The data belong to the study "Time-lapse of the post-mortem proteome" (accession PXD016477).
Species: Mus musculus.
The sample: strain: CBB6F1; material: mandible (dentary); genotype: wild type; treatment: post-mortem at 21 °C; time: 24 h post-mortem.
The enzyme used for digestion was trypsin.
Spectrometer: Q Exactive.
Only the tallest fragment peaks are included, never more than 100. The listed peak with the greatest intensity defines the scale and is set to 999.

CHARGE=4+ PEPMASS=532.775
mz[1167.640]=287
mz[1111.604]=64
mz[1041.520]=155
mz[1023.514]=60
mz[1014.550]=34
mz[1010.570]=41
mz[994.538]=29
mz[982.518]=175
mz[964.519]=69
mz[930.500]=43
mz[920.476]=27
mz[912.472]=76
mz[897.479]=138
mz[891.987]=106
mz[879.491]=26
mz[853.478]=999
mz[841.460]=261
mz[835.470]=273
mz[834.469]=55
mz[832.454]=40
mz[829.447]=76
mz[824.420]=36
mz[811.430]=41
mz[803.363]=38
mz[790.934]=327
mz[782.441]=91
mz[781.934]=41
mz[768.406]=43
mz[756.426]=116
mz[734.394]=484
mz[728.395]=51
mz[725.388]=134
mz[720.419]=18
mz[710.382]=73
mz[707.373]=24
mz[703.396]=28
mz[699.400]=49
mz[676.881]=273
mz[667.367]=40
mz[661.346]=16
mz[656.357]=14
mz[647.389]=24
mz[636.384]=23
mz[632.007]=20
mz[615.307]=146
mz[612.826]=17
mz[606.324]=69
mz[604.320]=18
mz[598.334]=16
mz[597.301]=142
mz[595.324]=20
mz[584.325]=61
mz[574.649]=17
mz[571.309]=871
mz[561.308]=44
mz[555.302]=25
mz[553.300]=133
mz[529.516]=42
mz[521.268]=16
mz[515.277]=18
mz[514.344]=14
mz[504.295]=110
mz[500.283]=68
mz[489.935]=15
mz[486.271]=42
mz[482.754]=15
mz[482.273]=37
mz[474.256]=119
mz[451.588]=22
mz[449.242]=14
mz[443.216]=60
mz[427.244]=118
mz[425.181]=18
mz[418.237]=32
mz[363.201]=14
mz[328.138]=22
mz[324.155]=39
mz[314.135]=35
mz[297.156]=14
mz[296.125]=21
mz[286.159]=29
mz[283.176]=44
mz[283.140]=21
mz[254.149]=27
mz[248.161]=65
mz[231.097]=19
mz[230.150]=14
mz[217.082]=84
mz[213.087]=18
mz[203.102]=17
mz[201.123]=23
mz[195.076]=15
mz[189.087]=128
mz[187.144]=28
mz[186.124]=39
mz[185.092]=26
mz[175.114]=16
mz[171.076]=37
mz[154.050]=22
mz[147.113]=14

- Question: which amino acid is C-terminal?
  Lysine (K).

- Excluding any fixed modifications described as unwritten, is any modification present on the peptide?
  Nope.

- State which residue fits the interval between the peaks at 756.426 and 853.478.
  The step is 97.052; proline (P) has residue mass 97.053 and matches it.

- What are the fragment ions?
  y1 +K at 147.113, y2 +T at 248.161, y4 +PE at 474.256, y5 +P at 571.309, y5(2+) at 286.159, y6 +K at 699.400, y7 +G at 756.426, y8 +P at 853.478, y8(2+) at 427.244, y9 +E at 982.518, y11 +GK at 1167.640, y11(2+) at 584.325, y13(2+) +GK at 676.881, y13(3+) at 451.588, y14(2+) +D at 734.394, y14(3+) at 489.935, y15(2+) +I at 790.934, y16(2+) +T at 841.460, y16(3+) at 561.308, y17(2+) +T at 891.987, b2 +SE at 217.082, y2-H2O at 230.150, y5-H2O at 553.300, y8-H2O at 835.470, y8-H2O(2+) at 418.237, y9-H2O at 964.519, y9-H2O(2+) at 482.754, y14-H2O(2+) at 725.388, y15-H2O(2+) at 781.934, y16-H2O(2+) at 832.454, a2 at 189.087, int(TT-H2O) at 185.092, int(GK) at 186.124, int(TT) at 203.102, int(ET-H2O) at 213.087, int(ET) at 231.097, int(PGK) at 283.176, int(PPE) at 324.155, int(PGKPPE) at 606.324

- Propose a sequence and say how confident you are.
  SEETTIDGKGKEPGKPPETK, 0.99

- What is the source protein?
  Triadin (Trdn, E9Q9K5), residues 335 to 354.

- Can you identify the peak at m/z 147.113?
  That's y1 at m/z 147.113, in other words the last residue (K), charge 1+.

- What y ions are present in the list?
  y1, y2, y4, y5, y6, y7, y8, y9, y11, y13, y14, y15, y16 and y17.